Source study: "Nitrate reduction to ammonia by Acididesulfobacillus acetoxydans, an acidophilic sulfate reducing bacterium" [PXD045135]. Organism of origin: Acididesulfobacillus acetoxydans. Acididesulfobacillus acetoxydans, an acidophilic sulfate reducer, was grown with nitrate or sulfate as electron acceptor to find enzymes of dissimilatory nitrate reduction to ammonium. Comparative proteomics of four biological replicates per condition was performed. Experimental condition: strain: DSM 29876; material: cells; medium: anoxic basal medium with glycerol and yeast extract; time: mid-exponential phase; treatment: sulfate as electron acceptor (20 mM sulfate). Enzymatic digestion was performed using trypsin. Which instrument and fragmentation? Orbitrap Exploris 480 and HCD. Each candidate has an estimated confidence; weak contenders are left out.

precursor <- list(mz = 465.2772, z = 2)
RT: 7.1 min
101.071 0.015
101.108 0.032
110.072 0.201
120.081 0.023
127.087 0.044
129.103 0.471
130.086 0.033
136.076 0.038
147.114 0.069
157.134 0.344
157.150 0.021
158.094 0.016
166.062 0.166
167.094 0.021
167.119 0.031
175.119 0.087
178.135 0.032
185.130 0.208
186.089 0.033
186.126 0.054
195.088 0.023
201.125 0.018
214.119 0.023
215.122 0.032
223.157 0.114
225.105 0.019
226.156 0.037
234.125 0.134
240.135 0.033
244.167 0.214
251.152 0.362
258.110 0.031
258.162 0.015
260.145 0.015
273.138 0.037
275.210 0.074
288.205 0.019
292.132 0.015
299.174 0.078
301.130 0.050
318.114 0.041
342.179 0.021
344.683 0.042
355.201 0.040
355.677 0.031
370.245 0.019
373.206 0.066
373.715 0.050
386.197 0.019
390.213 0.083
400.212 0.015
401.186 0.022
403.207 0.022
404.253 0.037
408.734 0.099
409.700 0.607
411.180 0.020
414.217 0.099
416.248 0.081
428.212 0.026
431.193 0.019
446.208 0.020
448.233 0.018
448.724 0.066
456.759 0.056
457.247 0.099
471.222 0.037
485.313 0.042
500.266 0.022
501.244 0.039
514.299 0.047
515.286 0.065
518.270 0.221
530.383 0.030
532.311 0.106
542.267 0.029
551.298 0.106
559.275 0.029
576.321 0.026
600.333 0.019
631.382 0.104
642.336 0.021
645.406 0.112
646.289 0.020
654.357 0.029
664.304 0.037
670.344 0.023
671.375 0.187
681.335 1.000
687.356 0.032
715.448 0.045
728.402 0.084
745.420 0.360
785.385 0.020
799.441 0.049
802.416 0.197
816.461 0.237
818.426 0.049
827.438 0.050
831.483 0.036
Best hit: LANVQEKK, 0.99
Chemical formula: C40H72N12O13; Monoisotopic mass: 928.5342 Da; Intensity explained: 31%; Bonds covered: 7 of 7; From protein: Ferritin- like diiron domain protein (DEACI_0923, A0A8S0WWG6); Organism: Acididesulfobacillus acetoxydans; Precursor neutral mass: 928.540 Da; Peptide ends: one end was not made by the enzyme; Residues whose order the peaks leave open: none
Explained peaks: 147.114 is y1, 275.210 is y2, 404.253 is y3, 532.311 is y4, 631.382 is y5, 745.420 is y6, 816.461 is y7, 408.734 is y7²⁺, 185.130 is b2, 299.174 is b3, 129.103 is y1-H2O, 130.086 is y1-NH3, 514.299 is y4-H2O, 515.286 is y4-NH3, 728.402 is y6-NH3, 799.441 is y7-NH3, 167.119 is b2-H2O, 157.134 is a2, 456.759 is parent-NH3²⁺, 342.179 is int NVQ, 471.222 is int NVQE, 101.071 is immonium Q, 101.108 is immonium K